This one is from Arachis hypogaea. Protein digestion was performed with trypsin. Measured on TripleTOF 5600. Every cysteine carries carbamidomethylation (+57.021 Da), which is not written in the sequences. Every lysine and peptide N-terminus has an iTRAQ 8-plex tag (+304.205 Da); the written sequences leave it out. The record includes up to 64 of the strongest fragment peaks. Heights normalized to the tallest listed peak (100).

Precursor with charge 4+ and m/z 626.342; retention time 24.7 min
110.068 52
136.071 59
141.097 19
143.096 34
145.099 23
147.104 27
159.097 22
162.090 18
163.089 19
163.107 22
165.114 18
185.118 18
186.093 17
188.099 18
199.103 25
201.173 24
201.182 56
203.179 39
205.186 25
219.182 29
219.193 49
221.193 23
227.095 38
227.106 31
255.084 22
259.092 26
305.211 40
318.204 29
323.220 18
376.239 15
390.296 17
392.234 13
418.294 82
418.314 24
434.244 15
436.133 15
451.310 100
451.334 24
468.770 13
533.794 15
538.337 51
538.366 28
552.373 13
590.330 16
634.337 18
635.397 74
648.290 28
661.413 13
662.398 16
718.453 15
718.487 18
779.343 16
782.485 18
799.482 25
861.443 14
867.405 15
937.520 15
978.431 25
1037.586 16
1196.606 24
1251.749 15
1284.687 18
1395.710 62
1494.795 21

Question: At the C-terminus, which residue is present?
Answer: That is lysine (K).

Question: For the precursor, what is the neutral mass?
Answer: Multiplying (m/z − 1.00728) by 4 gives a neutral mass of 2501.339 Da.

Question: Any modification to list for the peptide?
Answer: No, none.

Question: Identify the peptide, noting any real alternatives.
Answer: IPFHHEMAQVPEFPSK
Match confidence: 0.99

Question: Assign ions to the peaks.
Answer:
mz,ion
451.310,y1+
635.397,y3+
318.204,y3++
782.485,y4+
418.294,b1+
799.482,b4+
468.770,b5++
1196.606,b7+
634.337,b8++
1395.710,b9+
1494.795,b10+
390.296,a1+
648.290,internal-PFHHE
305.211,whole tag

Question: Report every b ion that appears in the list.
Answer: b1, b4, b5, b7, b8, b9 and b10.

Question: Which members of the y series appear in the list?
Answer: y1, y3 and y4.

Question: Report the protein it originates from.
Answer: TauD/TfdA-like domain-containing protein (Ahy_B08g094427, A0A444Y8W7), residues 115 to 130; number of other genes with the same peptide: 1.

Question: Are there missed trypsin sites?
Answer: No site was missed.